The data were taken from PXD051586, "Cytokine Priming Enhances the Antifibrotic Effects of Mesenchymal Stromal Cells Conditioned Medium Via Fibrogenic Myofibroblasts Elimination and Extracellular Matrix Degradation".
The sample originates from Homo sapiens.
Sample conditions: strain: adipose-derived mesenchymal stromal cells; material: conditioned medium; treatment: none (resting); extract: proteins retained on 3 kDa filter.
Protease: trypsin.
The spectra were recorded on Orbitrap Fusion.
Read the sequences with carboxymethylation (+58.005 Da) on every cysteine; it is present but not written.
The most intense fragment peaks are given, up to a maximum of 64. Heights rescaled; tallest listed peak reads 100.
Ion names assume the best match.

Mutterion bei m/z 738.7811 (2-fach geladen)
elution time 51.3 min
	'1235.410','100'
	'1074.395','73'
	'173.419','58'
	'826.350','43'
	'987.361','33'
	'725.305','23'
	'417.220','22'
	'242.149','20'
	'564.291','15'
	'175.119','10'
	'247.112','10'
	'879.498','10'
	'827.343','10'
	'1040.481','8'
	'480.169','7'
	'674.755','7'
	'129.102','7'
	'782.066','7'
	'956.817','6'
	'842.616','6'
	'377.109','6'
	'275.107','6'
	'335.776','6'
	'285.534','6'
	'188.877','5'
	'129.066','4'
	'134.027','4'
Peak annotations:
129.066 b2
175.119 y1
242.149 b3
247.112 internal IC-28
275.107 internal IC
417.220 y4
564.291 y5
674.755 y11(2+)
725.305 y6
826.350 y7
987.361 y8
1074.395 y9
1235.410 y10
Proposed peptide: GAICSCTCFGGQR, 99%
PTMs: only the fixed ones; Molecular formula: C57H89N17O23S3; Error: -0.2 ppm; Intensity explained: 71%; Source protein: Fibronectin (FN1, P02751); Species: Homo sapiens; Cleavage: one end was not made by the enzyme